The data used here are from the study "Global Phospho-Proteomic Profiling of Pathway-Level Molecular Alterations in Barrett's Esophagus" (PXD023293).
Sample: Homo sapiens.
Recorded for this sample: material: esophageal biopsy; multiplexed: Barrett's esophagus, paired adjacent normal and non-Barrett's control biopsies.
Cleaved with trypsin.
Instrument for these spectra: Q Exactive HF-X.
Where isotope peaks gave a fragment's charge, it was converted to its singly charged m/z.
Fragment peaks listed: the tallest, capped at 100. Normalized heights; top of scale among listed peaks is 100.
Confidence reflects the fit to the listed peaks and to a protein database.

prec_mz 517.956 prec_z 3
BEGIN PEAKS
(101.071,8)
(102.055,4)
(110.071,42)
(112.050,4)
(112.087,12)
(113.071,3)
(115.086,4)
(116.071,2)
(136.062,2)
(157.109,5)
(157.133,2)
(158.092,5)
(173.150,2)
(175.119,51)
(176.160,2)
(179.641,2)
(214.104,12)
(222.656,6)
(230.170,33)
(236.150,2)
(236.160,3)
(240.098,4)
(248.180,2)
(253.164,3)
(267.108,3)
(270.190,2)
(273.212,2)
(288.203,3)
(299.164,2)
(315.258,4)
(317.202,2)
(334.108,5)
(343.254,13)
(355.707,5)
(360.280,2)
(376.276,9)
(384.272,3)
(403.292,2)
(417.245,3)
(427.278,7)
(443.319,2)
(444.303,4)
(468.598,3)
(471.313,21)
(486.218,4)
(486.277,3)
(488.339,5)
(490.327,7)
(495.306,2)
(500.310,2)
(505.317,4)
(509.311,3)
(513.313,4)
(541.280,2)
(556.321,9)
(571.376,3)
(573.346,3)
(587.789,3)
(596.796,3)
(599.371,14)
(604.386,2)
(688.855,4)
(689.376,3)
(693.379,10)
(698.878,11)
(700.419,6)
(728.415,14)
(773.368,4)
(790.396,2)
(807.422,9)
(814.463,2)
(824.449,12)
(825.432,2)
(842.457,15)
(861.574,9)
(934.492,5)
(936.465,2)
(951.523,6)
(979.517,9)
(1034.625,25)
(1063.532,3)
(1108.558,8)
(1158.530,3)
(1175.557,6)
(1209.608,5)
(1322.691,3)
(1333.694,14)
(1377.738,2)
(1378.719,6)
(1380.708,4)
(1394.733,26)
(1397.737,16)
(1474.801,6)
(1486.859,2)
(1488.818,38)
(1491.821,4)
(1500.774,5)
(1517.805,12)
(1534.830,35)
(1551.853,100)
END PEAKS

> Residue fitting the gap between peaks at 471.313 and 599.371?
Taking the difference yields 128.058, in agreement with glutamine (Q), residue mass 128.059.

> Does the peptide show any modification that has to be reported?
Yes, it carries a TMT 6/10/11-plex tag on the N-terminus.

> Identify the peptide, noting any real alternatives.
(tmt)-LQQENHELRR
Confidence: 0.99

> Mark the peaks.
precursor	1551.853
y1	175.119
Imm-H	110.071
tag ion	230.170
b2	471.313
b5	842.457
b4	728.415
b3	599.371
b1	343.254
y6	824.449
Imm-R-NH3	112.087
y5-NH3	693.379
b6	979.517
y6-NH3	807.422
y4-NH3	556.321
b7	1108.558
Imm-Q	101.071
y3-NH3	427.278
a4	700.419
y3(2+)	222.656
a6	951.523
y5(2+)	355.707
y9	1209.608
y1-H2O	157.109
y1-NH3	158.092
Imm-E	102.055
a1	315.258
y3	444.303
y9-NH3(2+)	596.796
a3	571.376
b9(2+)	689.376
y4	573.346
y8-H2O	1063.532
b9	1377.738
y7-NH3	936.465
a5	814.463
b5-NH3	825.432
y8(2+)	541.280
a2	443.319

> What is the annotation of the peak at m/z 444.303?
m/z 444.303 is labelled y3, which refers to the last 3 residues (LRR), charge 1+.